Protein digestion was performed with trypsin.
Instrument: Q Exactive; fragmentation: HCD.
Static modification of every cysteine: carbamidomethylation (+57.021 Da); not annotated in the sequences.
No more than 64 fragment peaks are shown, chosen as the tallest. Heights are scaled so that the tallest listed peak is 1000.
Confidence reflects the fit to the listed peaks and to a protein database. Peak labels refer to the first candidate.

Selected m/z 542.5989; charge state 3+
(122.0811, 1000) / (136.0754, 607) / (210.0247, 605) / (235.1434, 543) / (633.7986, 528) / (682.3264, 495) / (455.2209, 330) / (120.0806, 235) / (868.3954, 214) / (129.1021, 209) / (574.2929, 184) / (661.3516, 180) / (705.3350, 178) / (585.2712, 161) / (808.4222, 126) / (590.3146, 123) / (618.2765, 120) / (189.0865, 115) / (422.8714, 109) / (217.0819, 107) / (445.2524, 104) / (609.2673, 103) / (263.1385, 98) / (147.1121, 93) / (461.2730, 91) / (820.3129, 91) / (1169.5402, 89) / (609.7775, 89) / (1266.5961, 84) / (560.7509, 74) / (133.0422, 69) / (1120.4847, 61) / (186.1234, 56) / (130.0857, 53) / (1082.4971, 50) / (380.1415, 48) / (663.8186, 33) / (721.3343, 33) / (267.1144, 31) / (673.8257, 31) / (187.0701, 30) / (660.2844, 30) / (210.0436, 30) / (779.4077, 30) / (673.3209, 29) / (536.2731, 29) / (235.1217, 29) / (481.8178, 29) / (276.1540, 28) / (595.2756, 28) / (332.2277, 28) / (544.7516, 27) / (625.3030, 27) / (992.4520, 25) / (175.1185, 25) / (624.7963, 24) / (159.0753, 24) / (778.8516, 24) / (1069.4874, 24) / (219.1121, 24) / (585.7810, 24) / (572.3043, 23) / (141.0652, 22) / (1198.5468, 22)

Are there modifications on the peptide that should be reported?
Nope.

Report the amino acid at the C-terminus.
That is lysine (K).

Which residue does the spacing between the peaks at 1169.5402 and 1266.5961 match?
Measured gap 97.0559 versus residue mass 97.0528: a match to proline (P).

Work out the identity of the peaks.
129.10 (y1-H2O+); 130.09 (y1-NH3+); 136.08 (imm(Y)); 147.11 (y1+); 235.14 (a2+); 263.14 (b2+); 276.15 (y2+); 422.87 (y11+++); 455.22 (y12+++); 536.27 (y4+); 585.27 (y10++); 585.78 (b11-NH3++); 624.80 (y11-H2O++); 625.30 (y11-H2O++ isotope); 633.80 (y11++); 673.32 (y12-H2O++); 673.83 (y12-H2O++ isotope); 682.33 (y12++); 779.41 (y6+); 1082.50 (y9+); 1169.54 (y10+); 1266.60 (y11+)

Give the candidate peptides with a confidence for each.
YVPPSSTDRSPYEK (prob. 99%)
Likely also present: ADDKETCFAEEGKK [z=3] - 187.07 (b2+); 332.23 (y3+); 461.27 (y4+); 590.31 (y5+); 660.28 (b6+); 661.35 (y6+); 808.42 (y7+); 820.31 (b7+)